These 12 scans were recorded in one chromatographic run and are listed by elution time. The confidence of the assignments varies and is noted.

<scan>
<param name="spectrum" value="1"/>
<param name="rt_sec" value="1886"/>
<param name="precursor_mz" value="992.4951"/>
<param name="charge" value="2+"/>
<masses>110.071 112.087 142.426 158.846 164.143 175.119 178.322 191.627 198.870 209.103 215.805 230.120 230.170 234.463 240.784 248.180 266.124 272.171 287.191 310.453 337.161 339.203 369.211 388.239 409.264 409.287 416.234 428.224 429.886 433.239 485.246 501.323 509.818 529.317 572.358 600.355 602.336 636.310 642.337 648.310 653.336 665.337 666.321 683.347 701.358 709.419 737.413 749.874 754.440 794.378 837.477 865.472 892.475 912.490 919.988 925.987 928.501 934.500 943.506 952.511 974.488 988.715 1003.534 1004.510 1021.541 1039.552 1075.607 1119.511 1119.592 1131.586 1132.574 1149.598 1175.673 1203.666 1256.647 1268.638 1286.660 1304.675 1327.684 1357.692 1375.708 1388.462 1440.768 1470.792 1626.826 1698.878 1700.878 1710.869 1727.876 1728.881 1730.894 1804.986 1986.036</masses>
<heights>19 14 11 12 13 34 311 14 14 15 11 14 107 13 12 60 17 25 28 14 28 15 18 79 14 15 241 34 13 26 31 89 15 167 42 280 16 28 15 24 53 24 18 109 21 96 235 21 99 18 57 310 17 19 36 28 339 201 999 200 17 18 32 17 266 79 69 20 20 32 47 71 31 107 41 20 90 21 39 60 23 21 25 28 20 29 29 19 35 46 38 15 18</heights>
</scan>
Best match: [TMT6plex]-GEIAHQPLQPTGPS[Phospho]SR
Match confidence: 0.50
Other candidates: [TMT6plex]-GEIAHQPLQPTGPSS[Phospho]R (prob. 0.40); [TMT6plex]-GEIAHQPLQPT[Phospho]GPSSR (prob. 0.05)
Positional isomers that this scan does not fully resolve.
Source protein: Histidine-rich calcium-binding protein (Hrc, Q9WVE4)
Ion assignments, assuming the first:
immonium H: 110.071
immonium R-NH3: 112.087
y1+: 175.119
internal AH: 209.103
tag ion: 230.170
internal HQ: 266.124
b1+: 287.191
internal AHQ: 337.161
internal QPL: 339.203
a2+: 388.239
b2+: 416.234
y4-H3PO4+: 428.224
y5-H3PO4+: 485.246
a3+: 501.323
b3+: 529.317
a4+: 572.358
b4+: 600.355
b9++: 602.336
y7-H3PO4+: 683.347
a5+: 709.419
b5+: 737.413
a6+: 837.477
b6+: 865.472
precursor-H3PO4++: 943.506
y10-H3PO4+: 1021.541
b8+: 1075.607
y10+: 1119.511
y11-H3PO4+: 1149.598
a9+: 1175.673
b9+: 1203.666
y12-H3PO4+: 1286.660
y13-H3PO4+: 1357.692
b12-H2O+: 1440.768

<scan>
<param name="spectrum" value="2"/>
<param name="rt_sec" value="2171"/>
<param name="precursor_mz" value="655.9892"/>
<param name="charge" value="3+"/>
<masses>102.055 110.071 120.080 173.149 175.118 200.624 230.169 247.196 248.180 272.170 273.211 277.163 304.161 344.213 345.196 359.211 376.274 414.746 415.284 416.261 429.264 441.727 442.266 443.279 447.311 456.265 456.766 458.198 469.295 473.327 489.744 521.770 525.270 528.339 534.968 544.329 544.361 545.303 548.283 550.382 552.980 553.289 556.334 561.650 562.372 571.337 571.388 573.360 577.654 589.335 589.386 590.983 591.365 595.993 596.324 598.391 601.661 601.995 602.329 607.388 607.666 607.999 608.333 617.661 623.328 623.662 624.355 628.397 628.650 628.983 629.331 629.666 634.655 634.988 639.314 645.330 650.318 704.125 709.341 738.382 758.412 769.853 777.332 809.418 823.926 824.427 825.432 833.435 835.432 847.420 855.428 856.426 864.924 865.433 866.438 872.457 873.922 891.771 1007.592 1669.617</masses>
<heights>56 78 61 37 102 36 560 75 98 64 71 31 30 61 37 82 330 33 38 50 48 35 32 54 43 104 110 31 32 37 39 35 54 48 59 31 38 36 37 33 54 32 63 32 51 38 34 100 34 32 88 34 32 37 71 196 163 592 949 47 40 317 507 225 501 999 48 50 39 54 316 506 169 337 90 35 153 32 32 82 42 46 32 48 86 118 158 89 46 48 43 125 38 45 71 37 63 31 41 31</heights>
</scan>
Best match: [TMT6plex]-NVAGTRT[Phospho]M[Oxidation]AVNC[Methylthio]K[TMT6plex] as its M+1 isotope
Match confidence: 0.70
Other candidates: [TMT6plex]-NVAGT[Phospho]RTM[Oxidation]AVNC[Methylthio]K[TMT6plex] as its M+1 isotope (prob. 0.20)
Positional isomers that this scan does not fully resolve.
Source protein: Titin (Ttn, A2ASS6)
Ion assignments, assuming the first:
tag ion: 230.169
b1+: 344.213
y1+: 376.274
b6++: 414.746
a2+: 415.284
b2+: 443.279
b7-H3PO4++: 456.265
b7-H3PO4++ isotope: 456.766
y2+: 525.270
b4+: 571.337
y3+: 639.314
y4+: 738.382
y5+: 809.418

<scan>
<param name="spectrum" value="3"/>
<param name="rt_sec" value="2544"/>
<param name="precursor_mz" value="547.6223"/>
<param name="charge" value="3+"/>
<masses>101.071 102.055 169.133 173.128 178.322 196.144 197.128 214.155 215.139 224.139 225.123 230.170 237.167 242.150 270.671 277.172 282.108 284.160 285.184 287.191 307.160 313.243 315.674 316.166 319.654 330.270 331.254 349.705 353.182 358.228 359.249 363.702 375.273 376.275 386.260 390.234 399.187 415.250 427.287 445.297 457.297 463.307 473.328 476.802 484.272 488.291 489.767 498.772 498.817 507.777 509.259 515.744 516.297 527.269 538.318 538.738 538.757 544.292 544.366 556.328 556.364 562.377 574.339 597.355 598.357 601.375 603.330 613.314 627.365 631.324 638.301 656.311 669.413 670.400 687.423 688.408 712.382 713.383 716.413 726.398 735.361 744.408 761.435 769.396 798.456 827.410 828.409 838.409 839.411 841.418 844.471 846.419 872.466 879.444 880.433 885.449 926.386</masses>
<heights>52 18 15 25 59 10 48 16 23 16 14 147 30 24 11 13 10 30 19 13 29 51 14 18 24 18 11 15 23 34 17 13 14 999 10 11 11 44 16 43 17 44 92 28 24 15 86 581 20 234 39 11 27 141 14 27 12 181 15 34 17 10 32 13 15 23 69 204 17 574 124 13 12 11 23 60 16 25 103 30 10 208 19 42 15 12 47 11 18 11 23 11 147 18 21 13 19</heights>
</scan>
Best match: [TMT6plex]-QGESIQLEC[Trioxidation]K[TMT6plex]
Match confidence: 0.90
Precursor mass error: -2.6 ppm | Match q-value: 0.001 | Source protein: Titin (Ttn, A2ASS6) | Order not fixed by the main ion series: none
Ion assignments:
immonium Q: 101.071
immonium E: 102.055
internal IQ-CO: 214.155
tag ion: 230.170
internal IQ: 242.150
y3-H2O++: 319.654
b1+: 358.228
y1-NH3+: 359.249
y1+: 376.275
b2+: 415.250
y2-H2O+: 509.259
a3+: 516.297
y2+: 527.269
b3+: 544.292
a4+: 603.330
b4-H2O+: 613.314
b4+: 631.324
y3-H2O+: 638.301
y3+: 656.311
a5+: 716.413
b5-H2O+: 726.398
b5+: 744.408
y4+: 769.396
a6+: 844.471
b6+: 872.466
y5-H2O+: 879.444
y5-NH3+: 880.433

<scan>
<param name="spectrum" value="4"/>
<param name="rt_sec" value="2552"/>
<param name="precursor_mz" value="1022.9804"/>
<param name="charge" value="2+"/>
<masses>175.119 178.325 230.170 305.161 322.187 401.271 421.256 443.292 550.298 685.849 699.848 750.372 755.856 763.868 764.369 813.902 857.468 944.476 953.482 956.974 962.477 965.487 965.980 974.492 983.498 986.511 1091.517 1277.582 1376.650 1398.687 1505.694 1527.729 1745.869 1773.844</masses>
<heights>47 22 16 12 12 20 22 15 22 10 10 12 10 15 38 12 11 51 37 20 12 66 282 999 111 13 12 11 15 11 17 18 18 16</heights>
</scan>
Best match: [TMT6plex]-GREVGEENVS[Phospho]EEVFR
Match confidence: 0.90
Precursor mass error: -0.2 ppm | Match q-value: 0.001 | Source protein: Histidine-rich calcium-binding protein (Hrc, Q9WVE4) | Order not fixed by the main ion series: G1-R2, E3-E6, N8-E11
Ion assignments:
y1+: 175.119
tag ion: 230.170
y2-NH3+: 305.161
y2+: 322.187
y3+: 421.256
b2+: 443.292
y4+: 550.298
b12-H3PO4++: 763.868
b6+: 857.468
b7+: 986.511

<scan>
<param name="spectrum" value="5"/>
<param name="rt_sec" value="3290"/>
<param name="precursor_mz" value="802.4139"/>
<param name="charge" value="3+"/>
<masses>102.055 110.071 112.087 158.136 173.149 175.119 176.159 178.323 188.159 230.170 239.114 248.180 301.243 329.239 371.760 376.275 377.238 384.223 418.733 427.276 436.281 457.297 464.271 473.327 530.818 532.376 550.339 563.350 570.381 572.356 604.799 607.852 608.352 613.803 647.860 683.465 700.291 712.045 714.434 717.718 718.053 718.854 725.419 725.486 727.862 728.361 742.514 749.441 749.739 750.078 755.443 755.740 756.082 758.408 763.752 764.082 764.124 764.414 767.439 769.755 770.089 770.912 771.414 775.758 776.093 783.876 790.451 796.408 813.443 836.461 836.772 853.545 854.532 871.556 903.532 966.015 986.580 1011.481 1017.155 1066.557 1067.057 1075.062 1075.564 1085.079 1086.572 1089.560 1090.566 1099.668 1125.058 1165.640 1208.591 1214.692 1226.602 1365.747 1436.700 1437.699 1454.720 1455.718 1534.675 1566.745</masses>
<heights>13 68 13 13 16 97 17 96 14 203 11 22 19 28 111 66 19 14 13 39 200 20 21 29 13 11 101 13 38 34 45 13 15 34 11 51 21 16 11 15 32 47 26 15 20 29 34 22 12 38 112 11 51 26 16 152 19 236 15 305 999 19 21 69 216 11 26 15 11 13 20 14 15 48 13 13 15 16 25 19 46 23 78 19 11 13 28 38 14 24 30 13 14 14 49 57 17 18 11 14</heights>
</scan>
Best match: [TMT6plex]-FSFRS[Phospho]QEDLN[Deamidated]EPIK[TMT6plex]R
Match confidence: 0.90
Precursor mass error: +0.2 ppm | Source protein: CLIP-associating protein 1 (Clasp1, Q80TV8) | Order not fixed by the main ion series: F3-R4, S5-E7, P12-I13
Ion assignments:
immonium E: 102.055
immonium R-NH3: 112.087
y1+: 175.119
tag ion: 230.170
y4++: 371.760
b1+: 377.238
b4++: 384.223
b5-H3PO4++: 418.733
y5-H2O++: 427.276
y5++: 436.281
b2+: 464.271
y2+: 532.376
y7++: 550.339
b8-H3PO4++: 604.799
y8++: 607.852
y8++ isotope: 608.352
b10-H3PO4++: 718.854
y4-NH3+: 725.486
y4+: 742.514
b4+: 767.439
precursor-H3PO4+++: 769.755
y11-H3PO4++: 770.912
y11-H3PO4++ isotope: 771.414
precursor-H2O+++: 796.408
b5-H3PO4+: 836.461
y5-H2O+: 853.545
y5-NH3+: 854.532
y5+: 871.556
y14-H3PO4++: 966.015
y6+: 986.580
y7+: 1099.668
b8-H3PO4+: 1208.591
y8+: 1214.692
b10-H3PO4+: 1436.700
b10-H3PO4+ isotope: 1437.699
b10+: 1534.675

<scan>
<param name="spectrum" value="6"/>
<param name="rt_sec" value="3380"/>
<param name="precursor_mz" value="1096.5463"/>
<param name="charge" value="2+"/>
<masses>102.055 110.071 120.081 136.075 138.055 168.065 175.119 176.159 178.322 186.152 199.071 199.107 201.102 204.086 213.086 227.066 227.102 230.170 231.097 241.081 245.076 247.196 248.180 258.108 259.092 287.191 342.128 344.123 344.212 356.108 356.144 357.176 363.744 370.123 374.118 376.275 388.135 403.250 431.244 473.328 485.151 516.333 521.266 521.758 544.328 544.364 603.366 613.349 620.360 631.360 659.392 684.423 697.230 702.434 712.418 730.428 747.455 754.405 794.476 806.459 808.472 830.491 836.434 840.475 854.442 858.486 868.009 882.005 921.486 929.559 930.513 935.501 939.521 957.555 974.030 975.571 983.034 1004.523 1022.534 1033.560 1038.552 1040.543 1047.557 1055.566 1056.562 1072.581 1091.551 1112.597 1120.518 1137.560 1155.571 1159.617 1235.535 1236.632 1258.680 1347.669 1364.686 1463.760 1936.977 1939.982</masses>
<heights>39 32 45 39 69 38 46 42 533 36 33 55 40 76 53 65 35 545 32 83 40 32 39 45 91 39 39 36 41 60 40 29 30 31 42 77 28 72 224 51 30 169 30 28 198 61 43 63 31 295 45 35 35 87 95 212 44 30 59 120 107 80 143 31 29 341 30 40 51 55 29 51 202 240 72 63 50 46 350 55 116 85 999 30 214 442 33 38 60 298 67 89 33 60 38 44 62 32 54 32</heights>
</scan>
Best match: [TMT6plex]-GGSISVQVN[Deamidated]S[Phospho]VK[TMT6plex]FDSE
Match confidence: 0.90
Precursor mass error: -1.6 ppm | Source protein: Nucleolar and coiled-body phosphoprotein 1 (Nolc1, E9Q5C9) | Order not fixed by the main ion series: S10-V11, K12-E16
Ion assignments:
immonium E: 102.055
immonium F: 120.081
tag ion: 230.170
b1+: 287.191
b2+: 344.212
a3+: 403.250
b3+: 431.244
a4+: 516.333
b4+: 544.328
a5+: 603.366
b5-H2O+: 613.349
internal K[TMT6plex]FD: 620.360
b5+: 631.360
a6+: 702.434
b6-H2O+: 712.418
b6+: 730.428
a7+: 830.491
y5-H2O+: 836.434
b7-H2O+: 840.475
y5+: 854.442
b7+: 858.486
a8+: 929.559
b14-H3PO4++: 930.513
y6-H2O+: 935.501
b8+: 957.555
b15-H3PO4++: 974.030
y7-H3PO4+: 1022.534
precursor-H3PO4++: 1047.557
b9+: 1072.581
y7+: 1120.518
y8-H3PO4+: 1137.560
y8+: 1235.535
y9-H3PO4+: 1236.632
y10-H3PO4+: 1364.686
y11-H3PO4+: 1463.760
b14-H2O+: 1939.982

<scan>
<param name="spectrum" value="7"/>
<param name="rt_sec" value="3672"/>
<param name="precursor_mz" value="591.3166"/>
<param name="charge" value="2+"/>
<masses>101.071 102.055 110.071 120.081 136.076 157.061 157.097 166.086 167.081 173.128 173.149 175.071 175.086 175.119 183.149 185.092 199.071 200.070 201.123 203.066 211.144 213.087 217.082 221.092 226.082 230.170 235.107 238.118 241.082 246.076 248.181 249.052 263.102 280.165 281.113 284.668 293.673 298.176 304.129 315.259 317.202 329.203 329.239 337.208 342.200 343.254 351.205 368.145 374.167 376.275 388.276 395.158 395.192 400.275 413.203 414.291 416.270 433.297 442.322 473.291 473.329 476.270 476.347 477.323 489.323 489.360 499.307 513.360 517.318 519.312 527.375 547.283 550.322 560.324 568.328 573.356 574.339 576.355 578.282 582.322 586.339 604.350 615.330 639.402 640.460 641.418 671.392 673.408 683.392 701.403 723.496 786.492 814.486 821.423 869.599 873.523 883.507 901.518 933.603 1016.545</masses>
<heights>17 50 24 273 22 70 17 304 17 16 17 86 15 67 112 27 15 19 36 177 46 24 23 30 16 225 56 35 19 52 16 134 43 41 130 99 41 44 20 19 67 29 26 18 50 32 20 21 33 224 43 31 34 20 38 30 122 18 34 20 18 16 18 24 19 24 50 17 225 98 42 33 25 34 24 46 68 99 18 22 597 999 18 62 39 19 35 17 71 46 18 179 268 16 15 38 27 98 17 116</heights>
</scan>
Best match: [TMT6plex]-SVTSPISDF
Match confidence: 0.99
Precursor mass error: +0.7 ppm | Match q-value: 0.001 | Source protein: Synaptopodin-2 (Synpo2, Q91YE8) | Order not fixed by the main ion series: none
Ion assignments:
immonium F: 120.081
internal SP-CO: 157.097
y1+: 166.086
internal SP-H2O: 167.081
internal VT-CO: 173.128
internal SD-CO: 175.071
internal PI-CO: 183.149
internal SP: 185.092
internal VT: 201.123
internal SD: 203.066
internal PI: 211.144
tag ion: 230.170
y2-H2O+: 263.102
internal SPI-H2O: 280.165
y2+: 281.113
internal SPI: 298.176
b1+: 317.202
y3+: 368.145
a2+: 388.276
internal PISD: 413.203
b2+: 416.270
a3+: 489.323
b3-H2O+: 499.307
b3+: 517.318
a4+: 576.355
y5+: 578.282
b4-H2O+: 586.339
b4+: 604.350
a5+: 673.408
b5-H2O+: 683.392
b5+: 701.403
a6+: 786.492
b6+: 814.486
a7+: 873.523
b7-H2O+: 883.507
b7+: 901.518
b8+: 1016.545

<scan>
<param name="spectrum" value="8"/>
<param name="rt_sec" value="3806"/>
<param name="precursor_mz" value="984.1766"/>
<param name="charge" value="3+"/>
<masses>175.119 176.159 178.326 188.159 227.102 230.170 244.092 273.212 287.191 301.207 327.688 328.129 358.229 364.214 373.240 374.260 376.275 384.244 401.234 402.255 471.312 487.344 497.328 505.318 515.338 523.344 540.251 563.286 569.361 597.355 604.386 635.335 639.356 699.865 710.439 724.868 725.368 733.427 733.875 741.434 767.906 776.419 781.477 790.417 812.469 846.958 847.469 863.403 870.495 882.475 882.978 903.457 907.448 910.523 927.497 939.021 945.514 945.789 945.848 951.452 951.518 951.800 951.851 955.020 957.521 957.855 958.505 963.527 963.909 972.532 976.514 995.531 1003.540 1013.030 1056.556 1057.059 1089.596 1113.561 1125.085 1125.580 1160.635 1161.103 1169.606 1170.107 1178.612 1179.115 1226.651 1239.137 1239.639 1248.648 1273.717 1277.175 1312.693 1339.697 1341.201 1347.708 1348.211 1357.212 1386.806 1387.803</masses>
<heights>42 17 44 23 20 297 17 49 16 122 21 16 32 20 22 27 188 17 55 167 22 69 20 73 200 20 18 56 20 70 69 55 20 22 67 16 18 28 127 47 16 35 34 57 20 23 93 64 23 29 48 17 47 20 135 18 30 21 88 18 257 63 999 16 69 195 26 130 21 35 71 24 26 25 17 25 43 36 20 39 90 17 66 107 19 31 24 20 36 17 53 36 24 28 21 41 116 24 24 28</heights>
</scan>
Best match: [TMT6plex]-ATLPEADGERQS[Phospho]ILAIQ[Deamidated]NEVEK[TMT6plex]
Match confidence: 0.90
Precursor mass error: -0.8 ppm | Source protein: Alpha-actinin-2 (Actn2, Q9JI91) | Order not fixed by the main ion series: P4-E5, G8-E9, Q11-S12
Ion assignments:
internal PE: 227.102
tag ion: 230.170
internal Q[Deamidated]N: 244.092
a1+: 273.212
b1+: 301.207
a2+: 374.260
y1+: 376.275
b2-H2O+: 384.244
b2+: 402.255
a3+: 487.344
b3-H2O+: 497.328
y2+: 505.318
b3+: 515.338
y3+: 604.386
b10++: 635.335
y4+: 733.427
b12-H3PO4++: 733.875
b5+: 741.434
b13-H3PO4++: 790.417
b6+: 812.469
b14-H3PO4++: 846.958
y5+: 847.469
y13-H3PO4++: 870.495
b15-H3PO4++: 882.475
b15-H3PO4++ isotope: 882.978
b7+: 927.497
b16-H3PO4++: 939.021
precursor-H3PO4+++: 951.518
y6-H2O+: 958.505
y15-H3PO4++: 963.527
y6+: 976.514
b17-H3PO4++: 1003.540
y17-H3PO4++: 1056.556
y17-H3PO4++ isotope: 1057.059
y7+: 1089.596
b9+: 1113.561
b19-H3PO4++: 1125.085
b19-H3PO4++ isotope: 1125.580
y8+: 1160.635
y19-H3PO4++: 1169.606
y19-H3PO4++ isotope: 1170.107
b21-H3PO4++: 1239.137
b21-H3PO4++ isotope: 1239.639
y9+: 1273.717
y10+: 1386.806
y10+ isotope: 1387.803

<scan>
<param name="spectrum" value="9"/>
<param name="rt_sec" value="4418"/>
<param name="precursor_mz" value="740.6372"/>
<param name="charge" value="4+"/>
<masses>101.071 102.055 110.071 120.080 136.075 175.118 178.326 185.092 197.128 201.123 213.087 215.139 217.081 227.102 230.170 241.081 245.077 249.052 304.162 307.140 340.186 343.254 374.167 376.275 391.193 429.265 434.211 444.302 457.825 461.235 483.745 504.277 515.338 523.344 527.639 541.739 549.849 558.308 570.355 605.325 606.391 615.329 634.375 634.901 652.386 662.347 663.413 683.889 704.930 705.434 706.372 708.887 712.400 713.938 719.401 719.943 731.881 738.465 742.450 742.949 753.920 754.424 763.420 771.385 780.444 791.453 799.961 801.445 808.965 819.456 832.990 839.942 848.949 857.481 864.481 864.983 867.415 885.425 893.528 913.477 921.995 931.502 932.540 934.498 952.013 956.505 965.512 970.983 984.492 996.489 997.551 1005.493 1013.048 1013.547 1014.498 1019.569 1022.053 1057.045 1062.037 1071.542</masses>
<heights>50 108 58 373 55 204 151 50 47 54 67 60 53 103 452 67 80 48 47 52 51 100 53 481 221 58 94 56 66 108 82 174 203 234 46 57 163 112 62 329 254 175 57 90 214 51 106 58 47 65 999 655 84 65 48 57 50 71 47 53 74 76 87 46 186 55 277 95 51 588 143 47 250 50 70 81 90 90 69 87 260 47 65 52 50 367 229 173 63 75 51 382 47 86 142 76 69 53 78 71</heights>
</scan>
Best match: [TMT6plex]-LTLK[TMT6plex]DS[Phospho]IGGTGDQ[Deamidated]DSLLTTLSER
Match confidence: 0.90
Precursor mass error: -0.2 ppm | Source protein: Unconventional myosin-XVIIIa (Myo18a, A0A4Y5WWJ7) | Order not fixed by the main ion series: L3-K4, S6-G8, T10-D12
Ion assignments:
immonium E: 102.055
y1+: 175.118
internal TL-H2O: 197.128
internal SL: 201.123
internal TL: 215.139
internal SE: 217.081
tag ion: 230.170
internal DQ[Deamidated]: 245.077
y2+: 304.162
b1+: 343.254
y3-NH3+: 374.167
y3+: 391.193
b2+: 444.302
b4++: 457.825
y4+: 504.277
b5++: 515.338
b6-H3PO4++: 549.849
y5+: 605.325
b7-H3PO4++: 606.391
b8-H3PO4++: 634.901
b9-H3PO4++: 663.413
b8++: 683.889
y6+: 706.372
b9++: 712.400
b10-H3PO4++: 713.938
b11-H3PO4++: 742.450
b11-H3PO4++ isotope: 742.949
b10-H2O++: 753.920
b10-H2O++ isotope: 754.424
b12-H3PO4++: 799.961
y7-H2O+: 801.445
y7+: 819.456
b12-H2O++: 839.942
b12++: 848.949
b13-H3PO4++: 864.481
b13-H3PO4++ isotope: 864.983
b13++: 913.477
b14-H3PO4++: 921.995
y8+: 932.540
b15-H3PO4++: 965.512
b14++: 970.983
b15-H2O++: 1005.493
b15++: 1014.498
y9+: 1019.569
b16-H3PO4++: 1022.053
b16-H2O++: 1062.037

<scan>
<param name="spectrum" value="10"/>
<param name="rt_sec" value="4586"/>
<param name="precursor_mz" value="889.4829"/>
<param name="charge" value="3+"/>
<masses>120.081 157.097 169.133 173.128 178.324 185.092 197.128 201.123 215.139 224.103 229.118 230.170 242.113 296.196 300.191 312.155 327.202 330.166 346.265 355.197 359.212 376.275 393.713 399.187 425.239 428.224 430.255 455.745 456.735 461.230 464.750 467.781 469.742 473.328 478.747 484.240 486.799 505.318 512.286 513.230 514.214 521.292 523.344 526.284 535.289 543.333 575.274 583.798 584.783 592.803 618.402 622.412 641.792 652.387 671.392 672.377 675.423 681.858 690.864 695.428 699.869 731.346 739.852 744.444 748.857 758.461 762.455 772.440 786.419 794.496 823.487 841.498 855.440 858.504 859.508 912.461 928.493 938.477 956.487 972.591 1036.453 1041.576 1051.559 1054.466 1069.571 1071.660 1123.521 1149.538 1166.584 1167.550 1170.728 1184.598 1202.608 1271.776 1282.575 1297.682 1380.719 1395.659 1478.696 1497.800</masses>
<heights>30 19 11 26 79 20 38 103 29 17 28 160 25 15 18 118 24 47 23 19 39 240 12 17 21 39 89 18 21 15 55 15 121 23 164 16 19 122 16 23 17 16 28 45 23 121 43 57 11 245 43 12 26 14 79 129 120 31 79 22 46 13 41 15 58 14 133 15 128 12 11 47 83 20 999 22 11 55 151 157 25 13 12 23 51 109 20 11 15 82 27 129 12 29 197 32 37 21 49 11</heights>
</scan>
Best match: [TMT6plex]-EALQN[Deamidated]S[Phospho]TLDITVVLPSGLEK[TMT6plex]
Match confidence: 0.70
Other candidates: [TMT6plex]-EALQ[Deamidated]NS[Phospho]TLDITVVLPSGLEK[TMT6plex] (prob. 0.20)
Source protein: Protein cordon-bleu (Cobl, Q5NBX1)
Ion assignments, assuming the first:
internal PS-CO: 157.097
internal TV-CO: 173.128
internal PS: 185.092
internal TL-H2O: 197.128
internal TV: 201.123
internal TL: 215.139
internal PSG-H2O: 224.103
internal LD: 229.118
tag ion: 230.170
internal PSG: 242.113
internal TVV: 300.191
internal TLD-H2O: 312.155
internal TLD: 330.166
internal LPSG: 355.197
b1+: 359.212
y1+: 376.275
internal PSGLE: 484.240
y7++: 486.799
y2+: 505.318
b3+: 543.333
y3+: 618.402
b4+: 671.392
y4+: 675.423
y5-H2O+: 744.444
y5+: 762.455
b5+: 786.419
y6-H2O+: 841.498
b6-H3PO4+: 855.440
y6+: 859.508
b7-H3PO4+: 956.487
y7+: 972.591
b7-H2O+: 1036.453
b7+: 1054.466
b8-H3PO4+: 1069.571
y8+: 1071.660
b8-H2O+: 1149.538
b8+: 1167.550
y9+: 1170.728
b9-H3PO4+: 1184.598
y10+: 1271.776
b9+: 1282.575
b10-H3PO4+: 1297.682
b10+: 1395.659
b11-H2O+: 1478.696
b12-H3PO4+: 1497.800

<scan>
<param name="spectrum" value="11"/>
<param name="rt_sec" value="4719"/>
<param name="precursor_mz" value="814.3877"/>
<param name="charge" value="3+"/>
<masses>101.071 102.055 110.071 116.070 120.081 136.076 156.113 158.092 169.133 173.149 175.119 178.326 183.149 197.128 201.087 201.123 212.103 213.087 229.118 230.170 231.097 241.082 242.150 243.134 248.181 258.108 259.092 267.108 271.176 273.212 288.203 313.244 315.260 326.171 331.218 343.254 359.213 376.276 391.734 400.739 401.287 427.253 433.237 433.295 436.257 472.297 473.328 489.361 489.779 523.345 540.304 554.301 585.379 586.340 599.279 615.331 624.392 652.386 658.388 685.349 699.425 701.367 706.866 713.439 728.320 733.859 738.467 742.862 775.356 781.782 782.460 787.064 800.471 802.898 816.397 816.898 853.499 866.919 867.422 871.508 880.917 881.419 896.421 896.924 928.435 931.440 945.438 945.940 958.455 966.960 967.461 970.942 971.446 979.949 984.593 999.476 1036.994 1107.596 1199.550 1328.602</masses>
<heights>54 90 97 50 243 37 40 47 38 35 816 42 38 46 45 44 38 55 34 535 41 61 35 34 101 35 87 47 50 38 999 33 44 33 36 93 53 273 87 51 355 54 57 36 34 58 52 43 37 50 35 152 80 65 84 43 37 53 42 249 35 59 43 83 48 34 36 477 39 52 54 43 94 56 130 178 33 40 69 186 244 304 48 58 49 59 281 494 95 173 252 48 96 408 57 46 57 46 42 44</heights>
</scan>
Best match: [TMT6plex]-EC[Methylthio]K[TMT6plex]IEFDDFEEC[Methylthio]LLR as its M+2 isotope
Match confidence: 0.99
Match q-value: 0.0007 | Source protein: NADH dehydrogenase [ubiquinone] iron-sulfur protein 5 (Ndufs5, Q99LY9) | Order not fixed by the main ion series: C2-K3, F6-D7
Ion assignments:
immonium E: 102.055
immonium F: 120.081
y1-NH3+: 158.092
y1+: 175.119
tag ion: 230.170
y2-NH3+: 271.176
y2+: 288.203
a1+: 331.218
b1+: 359.213
y3+: 401.287
b3++: 433.237
b4++: 489.779
b5++: 554.301
b7++: 685.349
b8-H2O++: 733.859
b8++: 742.862
b9++: 816.397
b9++ isotope: 816.898
b10++: 880.917
b10++ isotope: 881.419
b11++: 945.438
b11++ isotope: 945.940
b5+: 1107.596

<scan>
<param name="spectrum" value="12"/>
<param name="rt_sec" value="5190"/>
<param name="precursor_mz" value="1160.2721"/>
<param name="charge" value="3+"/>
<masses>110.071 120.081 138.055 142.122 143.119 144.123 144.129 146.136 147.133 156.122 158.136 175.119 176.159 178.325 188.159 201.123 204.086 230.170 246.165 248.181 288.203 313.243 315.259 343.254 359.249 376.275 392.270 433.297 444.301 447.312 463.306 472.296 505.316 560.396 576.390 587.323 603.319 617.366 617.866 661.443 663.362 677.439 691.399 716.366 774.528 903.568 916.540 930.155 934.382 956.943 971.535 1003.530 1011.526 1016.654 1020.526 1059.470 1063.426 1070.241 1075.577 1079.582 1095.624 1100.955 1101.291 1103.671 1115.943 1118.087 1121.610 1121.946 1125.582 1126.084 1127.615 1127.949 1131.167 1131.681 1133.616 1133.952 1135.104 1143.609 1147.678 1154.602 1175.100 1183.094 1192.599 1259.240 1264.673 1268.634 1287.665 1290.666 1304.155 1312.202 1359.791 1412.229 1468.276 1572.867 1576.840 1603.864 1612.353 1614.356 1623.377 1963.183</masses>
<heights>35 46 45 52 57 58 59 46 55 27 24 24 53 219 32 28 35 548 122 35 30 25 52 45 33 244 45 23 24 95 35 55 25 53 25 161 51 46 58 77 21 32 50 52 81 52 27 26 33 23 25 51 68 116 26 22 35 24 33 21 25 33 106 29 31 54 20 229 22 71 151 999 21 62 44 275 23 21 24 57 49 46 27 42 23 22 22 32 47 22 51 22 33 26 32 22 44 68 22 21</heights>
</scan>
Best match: [TMT6plex]-LEDEC[Methylthio]T[Phospho]ELK[TMT6plex]K[TMT6plex]DIDDLELTLAK[TMT6plex] as its M+2 isotope
Match confidence: 0.99
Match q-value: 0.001 | Source protein: Myosin-7B (Myh7b, A2AQP0) | Order not fixed by the main ion series: C5-K9, K10-D11, I12-D13
Ion assignments:
tag ion: 230.170
a1+: 315.259
b1+: 343.254
y1-NH3+: 359.249
y1+: 376.275
a2+: 444.301
y2+: 447.312
b2+: 472.296
y3+: 560.396
b3+: 587.323
y4+: 661.443
b4+: 716.366
y5+: 774.528
y6+: 903.568
y12++: 916.540
y7+: 1016.654
y8+: 1131.681
y10+: 1359.791

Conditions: Biological source: Mus musculus. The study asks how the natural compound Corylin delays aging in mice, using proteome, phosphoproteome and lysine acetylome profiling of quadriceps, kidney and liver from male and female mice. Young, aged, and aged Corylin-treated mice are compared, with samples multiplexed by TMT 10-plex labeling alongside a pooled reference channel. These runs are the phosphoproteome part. For digestion, trypsin was used. Analysis was carried out on Orbitrap Fusion Lumos.